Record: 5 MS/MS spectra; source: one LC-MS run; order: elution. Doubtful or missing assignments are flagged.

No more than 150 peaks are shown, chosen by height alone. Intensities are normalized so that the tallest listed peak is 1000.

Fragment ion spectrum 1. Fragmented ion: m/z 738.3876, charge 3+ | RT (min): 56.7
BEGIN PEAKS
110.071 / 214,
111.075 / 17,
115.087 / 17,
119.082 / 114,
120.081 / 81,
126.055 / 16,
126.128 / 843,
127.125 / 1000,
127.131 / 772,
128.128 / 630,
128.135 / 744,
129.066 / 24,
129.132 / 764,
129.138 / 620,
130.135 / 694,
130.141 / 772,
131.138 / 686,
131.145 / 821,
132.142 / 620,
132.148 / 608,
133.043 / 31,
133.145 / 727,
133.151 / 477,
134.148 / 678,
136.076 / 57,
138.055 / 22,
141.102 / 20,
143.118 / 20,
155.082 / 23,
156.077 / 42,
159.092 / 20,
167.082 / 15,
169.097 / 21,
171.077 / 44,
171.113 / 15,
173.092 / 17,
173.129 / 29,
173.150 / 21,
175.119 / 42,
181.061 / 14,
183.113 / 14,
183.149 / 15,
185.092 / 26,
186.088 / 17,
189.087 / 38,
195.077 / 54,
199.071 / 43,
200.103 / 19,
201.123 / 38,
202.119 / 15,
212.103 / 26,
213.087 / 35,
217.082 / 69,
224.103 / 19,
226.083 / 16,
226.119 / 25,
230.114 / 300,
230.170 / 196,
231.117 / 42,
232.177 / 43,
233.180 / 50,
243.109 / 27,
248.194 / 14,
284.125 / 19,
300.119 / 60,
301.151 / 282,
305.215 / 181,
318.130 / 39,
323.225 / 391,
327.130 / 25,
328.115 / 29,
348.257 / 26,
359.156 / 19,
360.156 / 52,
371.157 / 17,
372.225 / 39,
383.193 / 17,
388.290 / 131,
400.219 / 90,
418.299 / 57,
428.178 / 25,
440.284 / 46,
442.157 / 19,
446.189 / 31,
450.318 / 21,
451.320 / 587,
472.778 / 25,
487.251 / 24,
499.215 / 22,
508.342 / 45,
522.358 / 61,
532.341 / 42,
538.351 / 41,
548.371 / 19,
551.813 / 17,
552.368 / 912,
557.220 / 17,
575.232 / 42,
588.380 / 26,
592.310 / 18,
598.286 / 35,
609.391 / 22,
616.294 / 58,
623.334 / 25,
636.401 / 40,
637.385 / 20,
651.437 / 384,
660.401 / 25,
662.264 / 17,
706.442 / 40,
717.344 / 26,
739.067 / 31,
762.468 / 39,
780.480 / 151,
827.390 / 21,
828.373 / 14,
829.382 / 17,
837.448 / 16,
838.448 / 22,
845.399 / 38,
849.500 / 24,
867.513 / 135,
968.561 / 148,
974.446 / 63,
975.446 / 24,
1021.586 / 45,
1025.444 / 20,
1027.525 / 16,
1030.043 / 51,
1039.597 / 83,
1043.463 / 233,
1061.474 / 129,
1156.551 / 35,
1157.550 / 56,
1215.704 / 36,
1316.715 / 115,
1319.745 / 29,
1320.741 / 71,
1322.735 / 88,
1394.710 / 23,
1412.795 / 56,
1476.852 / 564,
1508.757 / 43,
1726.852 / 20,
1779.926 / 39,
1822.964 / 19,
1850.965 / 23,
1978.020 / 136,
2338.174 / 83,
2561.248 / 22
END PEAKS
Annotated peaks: 126.128 -> reporter, 127.125 -> reporter, 127.131 -> reporter, 128.128 -> reporter, 128.135 -> reporter, 129.132 -> reporter, 129.138 -> reporter, 130.135 -> reporter, 130.141 -> reporter, 131.138 -> reporter, 131.145 -> reporter, 132.142 -> reporter, 132.148 -> reporter, 133.145 -> reporter, 133.151 -> reporter, 134.148 -> reporter, 143.118 -> int(AV-28), 155.082 -> int(AT-18), 171.077 -> int(TS-18), 171.113 -> int(AV), 173.092 -> int(AT), 173.129 -> int(SL-28), 183.113 -> int(SL-18), 189.087 -> int(TS), 199.071 -> int(SE-18), 200.103 -> int(QA), 201.123 -> int(SL), 202.119 -> a_2, 212.103 -> b_2-18, 213.087 -> b_2-17, 217.082 -> int(SE), 230.114 -> b_2, 231.117 -> b_2 iso1, 284.125 -> b_3-17, 300.119 -> int(SET-18), 301.151 -> b_3, 305.215 -> tag ion, 318.130 -> int(SET), 359.156 -> int(ETQ), 372.225 -> a_4, 383.193 -> b_4-17, 400.219 -> b_4, 446.189 -> int(SETQ), 451.320 -> y_1, 487.251 -> b_5, 552.368 -> y_2, 598.286 -> b_6-18, 616.294 -> b_6, 651.437 -> y_3, 717.344 -> b_7, 762.468 -> y_4-18, 780.480 -> y_4, 827.390 -> b_8-18, 828.373 -> b_8-17, 845.399 -> b_8, 849.500 -> y_5-18, 867.513 -> y_5, 968.561 -> y_6, 974.446 -> b_9, 975.446 -> b_9 iso1, 1021.586 -> y_7-18, 1039.597 -> y_7, 1043.463 -> b_10-18, 1061.474 -> b_10, 1156.551 -> b_11-18
Rank 1: TQAVSETQESLATSEVTK[TMTpro]
Conf.: confident
PTMs: a TMTpro tag on K18
Chemical formula: C86[13C]7H158N22[15N]2O37

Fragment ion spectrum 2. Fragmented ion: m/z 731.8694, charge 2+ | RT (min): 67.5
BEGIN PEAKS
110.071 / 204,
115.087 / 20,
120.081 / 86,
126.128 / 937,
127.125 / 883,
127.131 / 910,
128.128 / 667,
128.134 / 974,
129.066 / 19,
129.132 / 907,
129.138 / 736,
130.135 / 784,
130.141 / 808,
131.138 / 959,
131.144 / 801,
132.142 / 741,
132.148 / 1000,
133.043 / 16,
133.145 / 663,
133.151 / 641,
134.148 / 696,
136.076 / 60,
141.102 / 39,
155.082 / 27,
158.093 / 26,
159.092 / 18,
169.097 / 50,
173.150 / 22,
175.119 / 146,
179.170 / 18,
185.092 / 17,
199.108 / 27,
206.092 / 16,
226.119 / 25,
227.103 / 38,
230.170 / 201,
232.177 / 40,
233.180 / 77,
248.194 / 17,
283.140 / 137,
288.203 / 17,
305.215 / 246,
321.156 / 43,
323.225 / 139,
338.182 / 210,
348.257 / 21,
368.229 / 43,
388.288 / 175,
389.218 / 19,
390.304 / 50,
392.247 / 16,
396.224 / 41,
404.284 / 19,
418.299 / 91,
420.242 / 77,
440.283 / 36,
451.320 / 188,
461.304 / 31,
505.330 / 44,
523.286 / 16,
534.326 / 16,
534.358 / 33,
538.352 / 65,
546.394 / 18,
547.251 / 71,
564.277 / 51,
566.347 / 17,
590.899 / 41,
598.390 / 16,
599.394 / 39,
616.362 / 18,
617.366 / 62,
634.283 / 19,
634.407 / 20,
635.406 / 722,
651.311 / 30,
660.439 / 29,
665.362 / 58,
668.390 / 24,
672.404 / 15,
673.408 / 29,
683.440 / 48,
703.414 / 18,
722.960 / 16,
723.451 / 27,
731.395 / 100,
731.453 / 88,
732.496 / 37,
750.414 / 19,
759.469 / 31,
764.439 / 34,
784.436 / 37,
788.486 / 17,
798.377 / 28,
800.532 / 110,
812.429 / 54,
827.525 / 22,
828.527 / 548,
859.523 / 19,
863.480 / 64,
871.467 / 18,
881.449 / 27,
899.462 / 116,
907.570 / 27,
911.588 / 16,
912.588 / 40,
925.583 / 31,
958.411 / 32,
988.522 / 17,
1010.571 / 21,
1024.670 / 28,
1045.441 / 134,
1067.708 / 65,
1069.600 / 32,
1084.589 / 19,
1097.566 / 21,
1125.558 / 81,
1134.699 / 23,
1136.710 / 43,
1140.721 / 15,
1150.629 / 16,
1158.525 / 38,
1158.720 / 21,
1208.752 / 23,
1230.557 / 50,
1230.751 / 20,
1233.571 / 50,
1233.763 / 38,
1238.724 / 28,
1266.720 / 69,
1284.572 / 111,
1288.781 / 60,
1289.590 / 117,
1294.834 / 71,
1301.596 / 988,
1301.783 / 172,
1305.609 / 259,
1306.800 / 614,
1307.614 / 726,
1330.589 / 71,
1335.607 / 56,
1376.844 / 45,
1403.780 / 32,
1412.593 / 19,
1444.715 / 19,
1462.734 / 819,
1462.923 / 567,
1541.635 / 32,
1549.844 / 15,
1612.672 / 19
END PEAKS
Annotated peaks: 120.081 -> immonium F, 126.128 -> reporter, 127.125 -> reporter, 127.131 -> reporter, 128.128 -> reporter, 128.134 -> reporter, 129.132 -> reporter, 129.138 -> reporter, 130.135 -> reporter, 130.141 -> reporter, 131.138 -> reporter, 131.144 -> reporter, 132.142 -> reporter, 132.148 -> reporter, 133.043 -> immonium C(cam), 133.145 -> reporter, 133.151 -> reporter, 134.148 -> reporter, 136.076 -> immonium Y, 158.093 -> y_1-17, 175.119 -> y_1, 305.215 -> tag ion, 321.156 -> y_2-17, 338.182 -> y_2, 390.304 -> a_1, 418.299 -> b_1, 505.330 -> b_2, 547.251 -> y_4-17, 564.277 -> y_4, 634.283 -> y_5-17, 651.311 -> y_5, 665.362 -> b_3, 784.436 -> a_4, 798.377 -> y_6, 812.429 -> b_4, 871.467 -> a_5, 881.449 -> b_5-18, 899.462 -> b_5, 958.411 -> y_7, 1045.441 -> y_8, 1097.566 -> a_7, 1125.558 -> b_7, 1462.734 -> precursor
Rank 1: [TMTpro]-LSC[Carbamidomethyl]FSPEYR
Conf.: fairly confident
PTMs: a TMTpro tag on the N-terminus and carbamidomethylation on C3
Chemical formula: C59[13C]7H100N14[15N]2O19S

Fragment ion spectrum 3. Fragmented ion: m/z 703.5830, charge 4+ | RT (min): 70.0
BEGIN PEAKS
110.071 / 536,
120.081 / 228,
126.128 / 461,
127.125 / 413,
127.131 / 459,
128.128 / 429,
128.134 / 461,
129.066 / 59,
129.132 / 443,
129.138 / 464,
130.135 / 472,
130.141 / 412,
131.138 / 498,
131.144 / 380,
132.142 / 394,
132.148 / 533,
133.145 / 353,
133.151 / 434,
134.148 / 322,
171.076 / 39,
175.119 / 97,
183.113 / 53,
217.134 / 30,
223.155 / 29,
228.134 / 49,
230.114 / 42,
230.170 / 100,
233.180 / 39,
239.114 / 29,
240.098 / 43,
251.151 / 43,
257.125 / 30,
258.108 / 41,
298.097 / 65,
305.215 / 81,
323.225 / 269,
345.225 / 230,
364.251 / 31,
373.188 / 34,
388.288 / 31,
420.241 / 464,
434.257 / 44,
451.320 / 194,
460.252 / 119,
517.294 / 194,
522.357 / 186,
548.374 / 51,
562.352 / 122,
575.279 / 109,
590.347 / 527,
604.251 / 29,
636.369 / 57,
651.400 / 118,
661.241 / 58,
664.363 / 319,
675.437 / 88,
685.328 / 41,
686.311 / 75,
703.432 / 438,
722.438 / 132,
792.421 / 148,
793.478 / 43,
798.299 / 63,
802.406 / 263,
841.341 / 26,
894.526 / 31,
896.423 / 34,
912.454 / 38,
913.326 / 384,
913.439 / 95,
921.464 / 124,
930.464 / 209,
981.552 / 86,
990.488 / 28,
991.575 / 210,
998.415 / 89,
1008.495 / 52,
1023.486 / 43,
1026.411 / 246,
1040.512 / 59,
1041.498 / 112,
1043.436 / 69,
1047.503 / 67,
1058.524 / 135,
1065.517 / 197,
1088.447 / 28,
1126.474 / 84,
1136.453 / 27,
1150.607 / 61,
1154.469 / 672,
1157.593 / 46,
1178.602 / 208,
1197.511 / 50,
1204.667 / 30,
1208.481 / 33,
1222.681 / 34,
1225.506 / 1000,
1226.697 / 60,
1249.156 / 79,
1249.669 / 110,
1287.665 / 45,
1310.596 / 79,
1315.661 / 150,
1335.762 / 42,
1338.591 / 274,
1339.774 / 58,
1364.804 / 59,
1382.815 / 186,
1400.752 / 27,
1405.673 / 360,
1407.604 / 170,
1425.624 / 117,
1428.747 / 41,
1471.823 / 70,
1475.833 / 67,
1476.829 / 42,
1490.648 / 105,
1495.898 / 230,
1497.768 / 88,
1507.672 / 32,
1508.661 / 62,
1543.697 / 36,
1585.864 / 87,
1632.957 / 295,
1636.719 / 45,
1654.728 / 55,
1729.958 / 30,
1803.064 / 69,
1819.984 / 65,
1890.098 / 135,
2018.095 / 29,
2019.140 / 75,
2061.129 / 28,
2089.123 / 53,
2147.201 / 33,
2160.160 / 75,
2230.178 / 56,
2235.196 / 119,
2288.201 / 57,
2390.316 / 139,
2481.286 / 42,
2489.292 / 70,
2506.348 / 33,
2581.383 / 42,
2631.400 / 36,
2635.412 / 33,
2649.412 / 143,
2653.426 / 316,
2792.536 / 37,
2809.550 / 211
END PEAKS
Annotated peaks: 110.071 -> immonium H, 126.128 -> reporter, 127.125 -> reporter, 127.131 -> reporter, 128.128 -> reporter, 128.134 -> reporter, 129.132 -> reporter, 129.138 -> reporter, 130.135 -> reporter, 130.141 -> reporter, 131.138 -> reporter, 131.144 -> reporter, 132.142 -> reporter, 132.148 -> reporter, 133.145 -> reporter, 133.151 -> reporter, 134.148 -> reporter, 175.119 -> y_1, 298.097 -> b_2, 345.225 -> y_3, 460.252 -> y_4, 575.279 -> y_5, 604.251 -> b_10-18(2+), 661.241 -> b_5, 685.328 -> y_6-18, 686.311 -> y_6-17, 798.299 -> b_6, 802.406 -> y_7, 912.454 -> y_8-18, 913.326 -> b_7, 913.439 -> y_8-17, 930.464 -> y_8, 998.415 -> a_8, 1026.411 -> b_8, 1040.512 -> y_9-18, 1041.498 -> y_9-17, 1058.524 -> y_9, 1126.474 -> a_9, 1136.453 -> b_9-18, 1154.469 -> b_9, 1157.593 -> y_10, 1197.511 -> a_10, 1208.481 -> b_10-17, 1225.506 -> b_10, 1310.596 -> b_23-17(2+), 1338.591 -> b_11, 1407.604 -> b_12-18, 1425.624 -> b_12, 1508.661 -> b_13-18, 1636.719 -> b_14-18, 1654.728 -> b_14
Rank 1: HC[Carbamidomethyl]AYEHDIQALSTQVQQVQDDGLR
Conf.: confident
PTMs: carbamidomethylation on C2
Chemical formula: C117H183N37O42S

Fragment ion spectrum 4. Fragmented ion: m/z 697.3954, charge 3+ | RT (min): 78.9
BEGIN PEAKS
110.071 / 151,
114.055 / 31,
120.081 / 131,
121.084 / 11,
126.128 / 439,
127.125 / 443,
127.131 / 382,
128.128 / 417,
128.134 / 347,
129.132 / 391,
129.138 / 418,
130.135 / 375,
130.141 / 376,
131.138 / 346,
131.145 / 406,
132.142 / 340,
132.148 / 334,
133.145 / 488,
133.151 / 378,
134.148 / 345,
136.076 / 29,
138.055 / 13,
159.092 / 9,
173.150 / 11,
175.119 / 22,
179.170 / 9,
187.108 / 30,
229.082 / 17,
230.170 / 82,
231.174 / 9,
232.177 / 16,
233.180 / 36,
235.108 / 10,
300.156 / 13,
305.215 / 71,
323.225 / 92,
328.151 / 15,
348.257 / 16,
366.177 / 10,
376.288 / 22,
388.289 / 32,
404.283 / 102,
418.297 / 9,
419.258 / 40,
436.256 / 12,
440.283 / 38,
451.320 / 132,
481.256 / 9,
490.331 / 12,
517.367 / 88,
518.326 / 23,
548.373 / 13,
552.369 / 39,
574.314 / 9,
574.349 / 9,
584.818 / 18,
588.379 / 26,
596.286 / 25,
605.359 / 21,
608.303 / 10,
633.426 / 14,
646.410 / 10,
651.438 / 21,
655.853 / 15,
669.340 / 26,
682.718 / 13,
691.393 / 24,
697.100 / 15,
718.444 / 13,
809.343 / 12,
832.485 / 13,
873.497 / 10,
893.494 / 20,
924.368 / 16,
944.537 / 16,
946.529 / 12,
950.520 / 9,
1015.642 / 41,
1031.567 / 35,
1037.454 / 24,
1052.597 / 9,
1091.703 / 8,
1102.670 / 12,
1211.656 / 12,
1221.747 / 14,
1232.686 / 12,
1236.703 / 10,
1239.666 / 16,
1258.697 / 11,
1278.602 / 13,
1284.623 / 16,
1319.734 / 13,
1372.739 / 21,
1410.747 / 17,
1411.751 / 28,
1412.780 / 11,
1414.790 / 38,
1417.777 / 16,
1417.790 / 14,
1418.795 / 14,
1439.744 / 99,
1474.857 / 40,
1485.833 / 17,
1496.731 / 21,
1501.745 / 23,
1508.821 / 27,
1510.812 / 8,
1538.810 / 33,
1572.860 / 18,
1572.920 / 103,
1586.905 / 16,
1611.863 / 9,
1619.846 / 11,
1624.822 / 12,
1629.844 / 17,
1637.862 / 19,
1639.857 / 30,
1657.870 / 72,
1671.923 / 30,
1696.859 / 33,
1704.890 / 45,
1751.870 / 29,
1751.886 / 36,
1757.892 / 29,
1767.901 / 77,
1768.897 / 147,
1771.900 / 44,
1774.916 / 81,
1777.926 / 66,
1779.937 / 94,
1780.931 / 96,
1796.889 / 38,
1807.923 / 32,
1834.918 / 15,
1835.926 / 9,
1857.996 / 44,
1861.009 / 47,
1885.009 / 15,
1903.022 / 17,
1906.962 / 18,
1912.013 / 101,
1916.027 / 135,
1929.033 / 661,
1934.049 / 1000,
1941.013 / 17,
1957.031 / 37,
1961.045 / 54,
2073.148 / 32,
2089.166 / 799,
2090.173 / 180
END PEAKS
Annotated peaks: 126.128 -> reporter, 127.125 -> reporter, 127.131 -> reporter, 128.128 -> reporter, 128.134 -> reporter, 129.132 -> reporter, 129.138 -> reporter, 130.135 -> reporter, 130.141 -> reporter, 131.138 -> reporter, 131.145 -> reporter, 132.142 -> reporter, 132.148 -> reporter, 133.145 -> reporter, 133.151 -> reporter, 134.148 -> reporter, 305.215 -> tag ion, 419.258 -> b_1, 451.320 -> y_1, 490.331 -> a_2, 518.326 -> b_2, 552.369 -> y_2, 605.359 -> b_3, 633.426 -> y_3-18, 651.438 -> y_3, 691.393 -> precursor-18(3+), 718.444 -> b_4, 832.485 -> b_5, 873.497 -> y_5, 944.537 -> y_6, 946.529 -> b_6, 1031.567 -> y_7, 1258.697 -> y_9, 1372.739 -> y_10, 1411.751 -> a_11, 1439.744 -> b_11, 1485.833 -> y_11, 1510.812 -> a_12, 1538.810 -> b_12, 1572.860 -> y_12, 1611.863 -> a_13, 1639.857 -> b_13, 1671.923 -> y_13, 2090.173 -> precursor
Rank 1: [TMTpro]-NVSLNNLSAAEVTK[TMTpro] and a sodium ion in place of a proton (+21.982 Da), position not fixed by the fragments
Conf.: tentative

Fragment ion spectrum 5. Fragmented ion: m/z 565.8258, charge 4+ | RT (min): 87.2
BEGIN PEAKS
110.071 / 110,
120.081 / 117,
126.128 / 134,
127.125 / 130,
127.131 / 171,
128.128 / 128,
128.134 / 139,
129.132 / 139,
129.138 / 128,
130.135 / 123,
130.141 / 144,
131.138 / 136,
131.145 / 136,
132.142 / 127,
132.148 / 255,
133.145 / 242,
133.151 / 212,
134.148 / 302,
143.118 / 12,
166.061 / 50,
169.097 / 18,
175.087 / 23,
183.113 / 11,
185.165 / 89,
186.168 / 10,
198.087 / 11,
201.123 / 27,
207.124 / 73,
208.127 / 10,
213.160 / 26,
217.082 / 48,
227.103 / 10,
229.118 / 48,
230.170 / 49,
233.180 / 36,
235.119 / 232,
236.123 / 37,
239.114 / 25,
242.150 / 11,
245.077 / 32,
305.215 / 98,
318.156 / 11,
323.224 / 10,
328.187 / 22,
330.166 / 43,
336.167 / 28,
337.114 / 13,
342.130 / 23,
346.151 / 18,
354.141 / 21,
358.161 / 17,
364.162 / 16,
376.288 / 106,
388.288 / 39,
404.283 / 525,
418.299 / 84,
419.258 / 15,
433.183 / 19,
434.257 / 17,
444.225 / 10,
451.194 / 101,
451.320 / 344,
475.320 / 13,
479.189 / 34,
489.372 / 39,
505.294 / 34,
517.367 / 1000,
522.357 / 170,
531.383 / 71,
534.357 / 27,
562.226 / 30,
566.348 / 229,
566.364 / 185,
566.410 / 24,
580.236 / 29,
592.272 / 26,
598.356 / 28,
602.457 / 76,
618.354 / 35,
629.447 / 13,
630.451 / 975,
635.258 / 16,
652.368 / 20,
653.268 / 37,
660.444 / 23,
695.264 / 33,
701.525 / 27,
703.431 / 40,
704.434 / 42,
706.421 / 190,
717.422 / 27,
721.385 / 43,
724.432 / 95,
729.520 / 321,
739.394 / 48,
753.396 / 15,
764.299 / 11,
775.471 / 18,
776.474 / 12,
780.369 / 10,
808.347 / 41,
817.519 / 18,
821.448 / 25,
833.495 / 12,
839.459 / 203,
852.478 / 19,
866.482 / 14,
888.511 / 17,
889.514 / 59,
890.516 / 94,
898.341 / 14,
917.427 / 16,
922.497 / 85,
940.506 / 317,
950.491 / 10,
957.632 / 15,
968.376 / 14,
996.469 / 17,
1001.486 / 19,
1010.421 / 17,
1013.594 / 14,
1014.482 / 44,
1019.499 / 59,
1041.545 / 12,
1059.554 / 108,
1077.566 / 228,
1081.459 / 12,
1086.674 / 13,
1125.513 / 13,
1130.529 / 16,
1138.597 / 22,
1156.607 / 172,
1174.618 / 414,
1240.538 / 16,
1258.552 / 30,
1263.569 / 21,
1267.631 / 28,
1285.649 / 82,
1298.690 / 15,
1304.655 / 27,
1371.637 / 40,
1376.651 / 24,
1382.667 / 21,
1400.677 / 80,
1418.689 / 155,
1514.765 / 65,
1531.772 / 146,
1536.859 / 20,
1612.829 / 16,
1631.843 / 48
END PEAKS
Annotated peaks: 110.071 -> immonium H, 126.128 -> reporter, 127.125 -> reporter, 127.131 -> reporter, 128.128 -> reporter, 128.134 -> reporter, 129.132 -> reporter, 129.138 -> reporter, 130.135 -> reporter, 130.141 -> reporter, 131.138 -> reporter, 131.145 -> reporter, 132.142 -> reporter, 132.148 -> reporter, 133.145 -> reporter, 133.151 -> reporter, 134.148 -> reporter, 185.165 -> int(LV-28), 186.168 -> int(LV-28) iso1, 201.123 -> int(ID-28), 207.124 -> int(PH-28), 208.127 -> int(PH-28) iso1, 213.160 -> int(LV), 217.082 -> int(TD), 227.103 -> int(EP), 229.118 -> int(ID), 235.119 -> int(PH), 236.123 -> int(PH) iso1, 239.114 -> int(HT), 245.077 -> int(DE), 305.215 -> tag ion, 318.156 -> int(PHT-18), 328.187 -> int(VID), 336.167 -> int(PHT), 342.130 -> int(DEP), 346.151 -> int(EPH-18), 354.141 -> int(HTD), 358.161 -> int(IDE), 364.162 -> int(EPH), 376.288 -> a_1, 404.283 -> b_1, 451.194 -> int(PHTD), 451.320 -> y_1, 479.189 -> int(DEPH), 489.372 -> a_2, 517.367 -> b_2, 522.357 -> y_2, 602.457 -> a_3, 630.451 -> b_3, 653.268 -> int(PHTDW[Oxidation]), 701.525 -> a_4, 706.421 -> y_3-18, 724.432 -> y_3, 729.520 -> b_4, 821.448 -> y_4-18, 839.459 -> y_4, 922.497 -> y_5-18, 940.506 -> y_5, 957.632 -> b_6, 1059.554 -> y_6-18, 1077.566 -> y_6, 1086.674 -> b_7, 1156.607 -> y_7-18, 1174.618 -> y_7, 1285.649 -> y_8-18, 1400.677 -> y_9-18, 1418.689 -> y_9, 1531.772 -> y_10, 1536.859 -> b_11, 1612.829 -> y_11-18
Rank 1: [TMTpro]-VLLVIDEPHTDW[Oxidation]AK[TMTpro]
Conf.: fairly confident
PTMs: a TMTpro tag on the N-terminus, oxidation on W12 and a TMTpro tag on K14
Chemical formula: C92[13C]14H168N20[15N]4O29

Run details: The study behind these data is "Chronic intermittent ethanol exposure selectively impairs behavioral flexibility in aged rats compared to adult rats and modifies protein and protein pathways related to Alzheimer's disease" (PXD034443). Material from Rattus norvegicus was analysed. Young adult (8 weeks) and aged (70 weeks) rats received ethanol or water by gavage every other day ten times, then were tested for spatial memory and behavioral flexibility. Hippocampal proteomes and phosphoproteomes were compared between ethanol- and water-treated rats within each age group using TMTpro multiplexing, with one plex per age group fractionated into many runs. Sample conditions: material: hippocampus; time: young adult (8 weeks old at start); tmt mix: ethanol gavage and water gavage rats; fraction: 6. Enzymatic digestion was performed using trypsin. The data come from Q Exactive HF.